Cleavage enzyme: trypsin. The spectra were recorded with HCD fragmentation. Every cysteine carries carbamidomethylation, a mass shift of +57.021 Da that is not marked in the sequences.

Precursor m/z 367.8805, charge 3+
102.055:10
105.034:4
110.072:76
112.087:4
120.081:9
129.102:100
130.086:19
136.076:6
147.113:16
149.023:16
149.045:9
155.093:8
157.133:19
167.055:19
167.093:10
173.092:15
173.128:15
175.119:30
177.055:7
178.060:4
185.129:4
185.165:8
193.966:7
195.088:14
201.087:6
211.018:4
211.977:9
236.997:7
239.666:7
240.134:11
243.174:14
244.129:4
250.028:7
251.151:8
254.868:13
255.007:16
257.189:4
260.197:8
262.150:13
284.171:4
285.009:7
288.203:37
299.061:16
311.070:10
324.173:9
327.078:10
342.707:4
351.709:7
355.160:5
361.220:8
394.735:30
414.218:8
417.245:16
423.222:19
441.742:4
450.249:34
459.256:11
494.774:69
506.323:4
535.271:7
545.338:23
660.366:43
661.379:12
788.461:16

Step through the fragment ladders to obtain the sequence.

For precursor m/z 367.8805 and charge 3+: neutral mass 1100.620 Da.

y ions read from the C-terminal end; the starting point is water plus a proton (19.018):
y1 175.119: +156.101 = R
y2 288.203: +113.084 = L/I
y3 417.245: +129.042 = E
y4 545.338: +128.093 = K
y5 660.366: +115.028 = D
y6 788.461: +128.095 = K
Whole peptide (MH+) minus the last y ion: 313.17 = an unresolved gap

Sequence with mass gaps: {313.17}KDKELR. L = Leu or Ile.

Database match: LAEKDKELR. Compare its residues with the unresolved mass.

The gap of 313.17 is LAE, calculated 313.164.
Calculated mass 1100.619 Da; observed 1100.620 Da.

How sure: 99%
Assigned peaks: 102.06 imm(E), 112.09 imm(R-NH3), 157.13 a2, 175.12 y1, 185.13 b2, 288.20 y2, 394.74 y6(2+), 417.25 y3, 450.25 y7-H2O(2+), 459.26 y7(2+), 494.77 y8(2+), 545.34 y4, 660.37 y5, 788.46 y6